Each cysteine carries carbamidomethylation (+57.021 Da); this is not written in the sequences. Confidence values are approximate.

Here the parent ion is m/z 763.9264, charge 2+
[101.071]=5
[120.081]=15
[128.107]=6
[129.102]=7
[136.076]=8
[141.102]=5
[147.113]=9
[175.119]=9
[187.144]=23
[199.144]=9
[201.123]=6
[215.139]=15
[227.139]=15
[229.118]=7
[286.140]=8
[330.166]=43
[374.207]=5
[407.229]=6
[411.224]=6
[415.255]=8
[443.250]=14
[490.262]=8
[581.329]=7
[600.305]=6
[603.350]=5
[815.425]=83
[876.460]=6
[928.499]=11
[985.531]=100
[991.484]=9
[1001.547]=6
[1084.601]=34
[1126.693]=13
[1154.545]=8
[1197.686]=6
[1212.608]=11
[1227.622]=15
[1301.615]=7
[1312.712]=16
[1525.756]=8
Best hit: TLDLVGLPLDSVER (firm, 99%)
Modified residues: none | Monoisotopic mass: 1525.8352 Da | Share of listed intensity explained: 65% | Backbone bonds with an ion: 7 of 13 | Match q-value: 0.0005 | Residues whose order the peaks leave open: T1-L2, G6-L7, P8-D10, S11-E13
Fragment ions: y9 (985.53), y7 (815.43), b3 (330.17), y10 (1084.60), a2 (187.14), y12 (1312.71), b2 (215.14), b4 (443.25), y1 (175.12), y4 (490.26), a4 (415.26), LD internal (229.12), b6-H2O (581.33), LD-CO internal (201.12), y11 (1197.69)

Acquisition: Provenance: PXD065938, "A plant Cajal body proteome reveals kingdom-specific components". The sample material stems from Nicotiana benthamiana. Conditions of this sample: material: leaf nuclear fractions and isolated Cajal bodies; extract: fluorescence-activated sorted nuclei and particles, crosslink reversed; method: label-free, Orbitrap Exploris 480, top20 HCD; pooled peak list. Digestion protease: trypsin. Multiply charged fragments may be listed at their singly charged m/z, since the data were charge-deconvoluted.